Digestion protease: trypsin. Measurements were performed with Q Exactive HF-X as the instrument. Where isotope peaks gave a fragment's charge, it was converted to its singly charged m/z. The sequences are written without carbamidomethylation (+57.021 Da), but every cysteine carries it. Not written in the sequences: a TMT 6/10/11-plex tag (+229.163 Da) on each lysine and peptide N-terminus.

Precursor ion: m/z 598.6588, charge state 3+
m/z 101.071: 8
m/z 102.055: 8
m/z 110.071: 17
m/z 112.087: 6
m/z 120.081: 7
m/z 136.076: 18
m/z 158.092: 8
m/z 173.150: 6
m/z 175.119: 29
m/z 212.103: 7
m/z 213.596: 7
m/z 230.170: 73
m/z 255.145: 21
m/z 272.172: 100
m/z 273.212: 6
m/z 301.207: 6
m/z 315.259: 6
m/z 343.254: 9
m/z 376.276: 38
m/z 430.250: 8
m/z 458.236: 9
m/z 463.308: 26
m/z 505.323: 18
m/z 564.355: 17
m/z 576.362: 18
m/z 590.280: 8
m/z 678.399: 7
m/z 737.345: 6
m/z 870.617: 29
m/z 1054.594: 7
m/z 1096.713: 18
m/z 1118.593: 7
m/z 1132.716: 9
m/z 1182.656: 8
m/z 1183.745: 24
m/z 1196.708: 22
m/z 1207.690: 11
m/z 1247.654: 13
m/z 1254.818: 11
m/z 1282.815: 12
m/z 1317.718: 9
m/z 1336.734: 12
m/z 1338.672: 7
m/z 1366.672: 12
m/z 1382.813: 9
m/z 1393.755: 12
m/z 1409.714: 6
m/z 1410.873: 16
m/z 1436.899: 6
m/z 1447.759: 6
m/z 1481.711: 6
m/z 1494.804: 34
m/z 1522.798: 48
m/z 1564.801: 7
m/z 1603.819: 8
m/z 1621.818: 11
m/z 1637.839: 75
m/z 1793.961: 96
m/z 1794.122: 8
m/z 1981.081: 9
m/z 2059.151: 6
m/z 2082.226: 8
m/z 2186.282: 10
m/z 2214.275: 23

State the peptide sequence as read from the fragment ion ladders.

The neutral mass is 1792.955 Da for the 3+ precursor at m/z 598.6588.

Reading from the C-terminal end, the y series starts at water plus a proton (19.018):
y1 175.119: +156.101 = R
y2 272.172: +97.053 = P
y? 458.236: +186.064 = a gap consistent with W, or A + D, or E + G
Going from the last y ion to the whole peptide (MH+): 1335.73 = unidentified residues

Reading from the N-terminal end, the b series starts at a proton (1.007):
b1 301.207: +300.200 = A with the terminal +229.16
b2 430.250: +129.043 = E
b3 590.280: +160.030 = C(+57.02)
b4 737.345: +147.065 = F
b6 1207.690: +470.345 = a gap consistent with K(+229.16) + L/I
b7 1336.734: +129.044 = E
b8 1393.755: +57.021 = G
b9 1522.798: +129.043 = E
What is left from the last b ion to MH+ less water: 253.15 = a gap consistent with P + R

Combined: AECF(470.345 Da)EGEPR. These steps give only the mass of each gap.

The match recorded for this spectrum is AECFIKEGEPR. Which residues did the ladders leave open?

IK(+229.16) weighs 470.342, for the gap of 470.345.
Whole peptide: calculated 1792.955 Da, measured 1792.955.

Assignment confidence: 0.99
Matched peaks:
272.172  y2
1793.961  precursor
230.170  tag ion
1522.798  b9
1494.804  a9
175.119  y1
255.145  y2-NH3
1393.755  b8
1336.734  b7
1207.690  b6
458.236  y4
102.055  imm(E)
430.250  b2
158.092  y1-NH3
590.280  b3
120.081  imm(F)
737.345  b4
112.087  imm(R-NH3)
273.212  a1
301.207  b1